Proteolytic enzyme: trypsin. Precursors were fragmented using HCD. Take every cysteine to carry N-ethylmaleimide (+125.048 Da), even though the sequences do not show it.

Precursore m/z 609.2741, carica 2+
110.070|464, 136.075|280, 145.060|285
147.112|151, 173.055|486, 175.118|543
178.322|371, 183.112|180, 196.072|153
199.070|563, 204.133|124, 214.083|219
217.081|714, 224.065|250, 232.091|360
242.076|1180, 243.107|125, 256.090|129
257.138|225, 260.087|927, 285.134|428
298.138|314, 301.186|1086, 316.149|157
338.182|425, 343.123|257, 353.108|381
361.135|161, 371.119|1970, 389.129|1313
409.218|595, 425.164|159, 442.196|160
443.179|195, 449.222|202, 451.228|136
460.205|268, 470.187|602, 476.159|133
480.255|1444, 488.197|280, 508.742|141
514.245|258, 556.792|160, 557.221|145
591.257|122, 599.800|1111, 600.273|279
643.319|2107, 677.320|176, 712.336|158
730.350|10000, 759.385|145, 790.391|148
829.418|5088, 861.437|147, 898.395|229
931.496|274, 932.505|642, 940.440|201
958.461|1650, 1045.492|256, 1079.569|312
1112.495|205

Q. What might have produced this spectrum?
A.
1. DGSEVSYAAYR	99%

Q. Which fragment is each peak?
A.
136.075: Imm-Y
145.060: a2
173.055: b2
175.118: y1
199.070: internal-SE-H2O
217.081: internal-SE
232.091: a3
242.076: b3-H2O
260.087: b3
298.138: internal-SEV-H2O
316.149: internal-SEV
338.182: y2
361.135: a4
371.119: b4-H2O
389.129: b4
409.218: y3
460.205: a5
470.187: b5-H2O
480.255: y4
488.197: b5
514.245: y9-H2O²⁺
557.221: b6-H2O
600.273: prec-H2O²⁺
643.319: y5
712.336: y6-H2O
730.350: y6
829.418: y7
958.461: y8
1045.492: y9

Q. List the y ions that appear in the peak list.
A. y1, y2, y3, y4, y5, y6, y7, y8 and y9.

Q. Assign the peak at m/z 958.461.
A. m/z 958.461 is due to y8, that is, the last 8 residues (EVSYAAYR), charge 1+.

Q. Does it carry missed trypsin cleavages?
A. Missed sites: 0.

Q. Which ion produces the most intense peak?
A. At m/z 730.350: y6, corresponding to the last 6 residues (SYAAYR), charge 1+.